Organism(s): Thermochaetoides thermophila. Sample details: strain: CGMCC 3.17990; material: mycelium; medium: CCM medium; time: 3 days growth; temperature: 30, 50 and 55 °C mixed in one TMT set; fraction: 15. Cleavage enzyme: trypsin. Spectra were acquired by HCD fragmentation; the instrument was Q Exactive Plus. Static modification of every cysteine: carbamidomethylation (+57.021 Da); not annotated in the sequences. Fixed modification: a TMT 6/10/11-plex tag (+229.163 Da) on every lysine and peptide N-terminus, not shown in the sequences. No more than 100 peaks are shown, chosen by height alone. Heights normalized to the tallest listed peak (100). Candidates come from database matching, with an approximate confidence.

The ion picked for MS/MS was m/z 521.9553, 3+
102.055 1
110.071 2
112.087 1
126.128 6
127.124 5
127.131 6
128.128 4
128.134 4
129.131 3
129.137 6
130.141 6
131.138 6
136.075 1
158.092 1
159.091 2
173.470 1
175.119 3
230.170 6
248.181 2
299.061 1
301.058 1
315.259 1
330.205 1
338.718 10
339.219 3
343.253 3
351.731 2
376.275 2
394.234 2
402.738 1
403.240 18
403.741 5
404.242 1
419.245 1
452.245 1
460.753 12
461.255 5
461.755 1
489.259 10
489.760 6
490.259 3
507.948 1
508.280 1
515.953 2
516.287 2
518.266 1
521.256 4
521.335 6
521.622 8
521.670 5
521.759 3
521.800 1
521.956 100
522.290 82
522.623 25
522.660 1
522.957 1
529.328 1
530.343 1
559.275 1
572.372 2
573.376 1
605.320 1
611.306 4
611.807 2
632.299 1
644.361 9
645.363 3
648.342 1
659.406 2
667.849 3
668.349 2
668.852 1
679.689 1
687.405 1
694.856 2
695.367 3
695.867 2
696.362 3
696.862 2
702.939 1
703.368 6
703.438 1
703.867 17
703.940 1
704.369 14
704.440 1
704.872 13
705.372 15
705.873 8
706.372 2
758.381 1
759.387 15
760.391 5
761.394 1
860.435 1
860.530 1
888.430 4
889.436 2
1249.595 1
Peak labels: y1 +R at 175.119; y4²⁺ +SGK at 338.718; y5²⁺ +E at 403.240; y6²⁺ +D at 460.753; y7²⁺ +D at 518.266; y8²⁺ +W at 611.306; b1 +L at 343.253; b2 +W at 529.328; b3 +D at 644.361; b4 +D at 759.387; b5 +E at 888.430; b8²⁺ +SGK at 695.367; y1-NH3 at 158.092; y3-NH3 at 572.372; y4-NH3 at 659.406; y4-NH3²⁺ at 330.205; y5-H2O²⁺ at 394.234; y6-NH3²⁺ at 452.245; a1 at 315.259; a5 at 860.435; p-H2O³⁺ at 515.953; p³⁺ at 521.956; imm E at 102.055; imm R-NH3 at 112.087; imm W at 159.091; intact tag at 230.170; reporter ion at 126.128; reporter ion at 127.124; reporter ion at 127.131; reporter ion at 128.128; reporter ion at 128.134; reporter ion at 129.131; reporter ion at 129.137; reporter ion at 130.141; reporter ion at 131.138; y4²⁺+i at 339.219; y5²⁺+i at 403.741; y5²⁺+2i at 404.242; y6²⁺+i at 461.255; y6²⁺+2i at 461.755; p-H2O³⁺+i at 516.287; p³⁺+i at 522.290; p³⁺+2i at 522.623; p³⁺+3i at 522.957; y3-NH3+i at 573.376; y8²⁺+i at 611.807; b3+i at 645.363; b8²⁺+i at 695.867; b4+i at 760.391; b4+2i at 761.394; b5+i at 889.436
First choice: LWDDESGKR - almost certain, 99%
Mods: only the fixed ones
Theoretical neutral mass: 1562.8459 Da
Explained intensity: 71%
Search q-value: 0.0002
Protein: D-aminoacyl-tRNA deacylase (CTHT_0046160, G0S9K0)
Residues: 54-62
Organism: Chaetomium thermophilum